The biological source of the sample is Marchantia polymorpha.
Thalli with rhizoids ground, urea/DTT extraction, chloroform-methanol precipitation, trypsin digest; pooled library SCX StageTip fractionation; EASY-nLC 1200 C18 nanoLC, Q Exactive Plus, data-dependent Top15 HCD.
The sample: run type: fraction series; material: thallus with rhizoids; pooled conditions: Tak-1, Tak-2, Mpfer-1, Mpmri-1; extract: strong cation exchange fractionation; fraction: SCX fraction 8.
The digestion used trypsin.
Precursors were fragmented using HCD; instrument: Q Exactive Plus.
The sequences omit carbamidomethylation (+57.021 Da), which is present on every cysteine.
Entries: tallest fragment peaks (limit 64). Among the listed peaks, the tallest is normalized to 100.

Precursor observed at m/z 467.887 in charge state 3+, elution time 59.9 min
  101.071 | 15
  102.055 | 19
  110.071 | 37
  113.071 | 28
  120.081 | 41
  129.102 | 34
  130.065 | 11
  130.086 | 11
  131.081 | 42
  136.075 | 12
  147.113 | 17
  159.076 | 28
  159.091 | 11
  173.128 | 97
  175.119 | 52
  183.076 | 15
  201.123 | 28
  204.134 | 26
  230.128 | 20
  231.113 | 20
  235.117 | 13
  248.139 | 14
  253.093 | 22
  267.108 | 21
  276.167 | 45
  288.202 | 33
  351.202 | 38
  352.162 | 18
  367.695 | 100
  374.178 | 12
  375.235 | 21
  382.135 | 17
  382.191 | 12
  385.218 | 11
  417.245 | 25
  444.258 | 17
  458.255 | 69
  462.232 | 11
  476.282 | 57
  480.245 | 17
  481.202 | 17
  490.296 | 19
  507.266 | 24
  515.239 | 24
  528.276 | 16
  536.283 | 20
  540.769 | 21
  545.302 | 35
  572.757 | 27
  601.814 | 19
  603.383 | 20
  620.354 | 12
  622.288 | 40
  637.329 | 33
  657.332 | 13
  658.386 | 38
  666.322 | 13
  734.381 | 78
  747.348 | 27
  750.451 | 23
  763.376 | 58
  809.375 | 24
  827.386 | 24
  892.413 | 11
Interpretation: GTVDHEPWEFGK
ID confidence: near certain
Modified residues: none
Calculated mass: 1400.6361 Da
Backbone bonds with an ion: 10 of 11
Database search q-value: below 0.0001
Precursor neutral mass: 1400.639 Da
Fragment assignments:
  101.071 | 15 "n/a"
  102.055 | 19 "imm E"
  110.071 | 37 "imm H"
  113.071 | 28 "n/a"
  120.081 | 41 "imm F"
  129.102 | 34 "y1-H2O"
  130.065 | 11 "n/a"
  130.086 | 11 "y1-NH3"
  131.081 | 42 "a2"
  136.075 | 12 "n/a"
  147.113 | 17 "y1"
  159.076 | 28 "b2"
  159.091 | 11 "imm W"
  173.128 | 97 "n/a"
  175.119 | 52 "n/a"
  183.076 | 15 "n/a"
  201.123 | 28 "n/a"
  204.134 | 26 "y2"
  230.128 | 20 "n/a"
  231.113 | 20 "n/a"
  235.117 | 13 "n/a"
  248.139 | 14 "n/a"
  253.093 | 22 "n/a"
  267.108 | 21 "n/a"
  276.167 | 45 "n/a"
  288.202 | 33 "n/a"
  351.202 | 38 "y3"
  352.162 | 18 "internal VDH"
  367.695 | 100 "n/a"
  374.178 | 12 "n/a"
  375.235 | 21 "n/a"
  382.135 | 17 "internal DHE"
  382.191 | 12 "y6^2+"
  385.218 | 11 "n/a"
  417.245 | 25 "n/a"
  444.258 | 17 "n/a"
  458.255 | 69 "n/a"
  462.232 | 11 "y4-H2O"
  476.282 | 57 "n/a"
  480.245 | 17 "y4"
  481.202 | 17 "internal VDHE"
  490.296 | 19 "n/a"
  507.266 | 24 "n/a"
  515.239 | 24 "y8^2+"
  528.276 | 16 "n/a"
  536.283 | 20 "n/a"
  540.769 | 21 "n/a"
  545.302 | 35 "n/a"
  572.757 | 27 "y9^2+"
  601.814 | 19 "n/a"
  603.383 | 20 "n/a"
  620.354 | 12 "n/a"
  622.288 | 40 "y10^2+"
  637.329 | 33 "n/a"
  657.332 | 13 "n/a"
  658.386 | 38 "n/a"
  666.322 | 13 "y5"
  734.381 | 78 "n/a"
  747.348 | 27 "n/a"
  750.451 | 23 "n/a"
  763.376 | 58 "y6"
  809.375 | 24 "n/a"
  827.386 | 24 "n/a"
  892.413 | 11 "y7"